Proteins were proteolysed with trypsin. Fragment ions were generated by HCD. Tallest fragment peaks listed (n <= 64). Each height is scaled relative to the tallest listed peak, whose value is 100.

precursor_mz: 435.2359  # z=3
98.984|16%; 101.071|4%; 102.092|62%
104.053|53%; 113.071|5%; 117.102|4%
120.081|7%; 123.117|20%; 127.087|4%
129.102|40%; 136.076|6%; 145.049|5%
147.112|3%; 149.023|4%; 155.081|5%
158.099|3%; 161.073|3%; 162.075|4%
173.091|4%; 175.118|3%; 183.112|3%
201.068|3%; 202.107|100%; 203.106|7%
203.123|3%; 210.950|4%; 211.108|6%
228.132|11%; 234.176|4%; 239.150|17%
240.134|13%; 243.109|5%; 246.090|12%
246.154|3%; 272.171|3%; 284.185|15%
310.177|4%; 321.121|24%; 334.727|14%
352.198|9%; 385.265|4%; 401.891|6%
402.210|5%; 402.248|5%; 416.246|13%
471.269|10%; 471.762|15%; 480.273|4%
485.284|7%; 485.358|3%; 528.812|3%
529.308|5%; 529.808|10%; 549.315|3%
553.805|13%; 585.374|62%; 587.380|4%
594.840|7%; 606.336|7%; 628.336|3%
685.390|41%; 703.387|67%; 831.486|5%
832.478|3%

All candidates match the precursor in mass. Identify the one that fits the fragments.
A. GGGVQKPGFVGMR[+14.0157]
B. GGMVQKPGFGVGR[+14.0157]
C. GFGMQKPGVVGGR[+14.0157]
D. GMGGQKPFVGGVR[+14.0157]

Chosen: B (GGMVQKPGFGVGR[+14.0157]).

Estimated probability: 99%
Fragment matches: imm(Q) (101.071) | imm(M) (104.053) | imm(F) (120.081) | b3 (246.090) | y2 (246.154) | y7^2+ (352.198) | y4 (402.248) | y8^2+ (416.246) | y9-17^2+ (471.762) | y9^2+ (480.273) | y10^2+ (529.808) | y5 (549.315) | y6 (606.336) | y7 (703.387) | y8 (831.486)